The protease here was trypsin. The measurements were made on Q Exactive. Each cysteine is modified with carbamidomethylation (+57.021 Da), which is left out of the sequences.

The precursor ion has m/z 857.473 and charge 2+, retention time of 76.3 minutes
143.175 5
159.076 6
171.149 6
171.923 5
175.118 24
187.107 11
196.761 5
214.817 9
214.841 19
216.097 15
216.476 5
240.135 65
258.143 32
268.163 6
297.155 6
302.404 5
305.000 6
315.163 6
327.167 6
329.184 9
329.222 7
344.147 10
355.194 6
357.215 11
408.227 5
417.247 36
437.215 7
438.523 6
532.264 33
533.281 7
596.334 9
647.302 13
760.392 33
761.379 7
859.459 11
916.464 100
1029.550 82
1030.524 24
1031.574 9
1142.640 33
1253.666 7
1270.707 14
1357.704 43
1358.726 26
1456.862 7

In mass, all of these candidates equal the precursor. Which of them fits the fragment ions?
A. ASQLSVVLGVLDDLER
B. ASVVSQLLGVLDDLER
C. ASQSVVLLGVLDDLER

Choose B, ASVVSQLLGVLDDLER.

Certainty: 99%
Peaks accounted for: 916.464 is y8, 1029.550 is y9, 240.135 is b3-H2O, 417.247 is y3, 532.264 is y4, 1142.640 is y10, 760.392 is y6, 258.143 is b3, 175.118 is y1, 216.097 is int SQ, 1270.707 is y11, 647.302 is y5, 357.215 is b4, 859.459 is y7, 187.107 is int SV, 344.147 is int LDD, 329.184 is int SQL, 1253.666 is y11-NH3, 315.163 is int VSQ, 159.076 is b2, 297.155 is int VSQ-H2O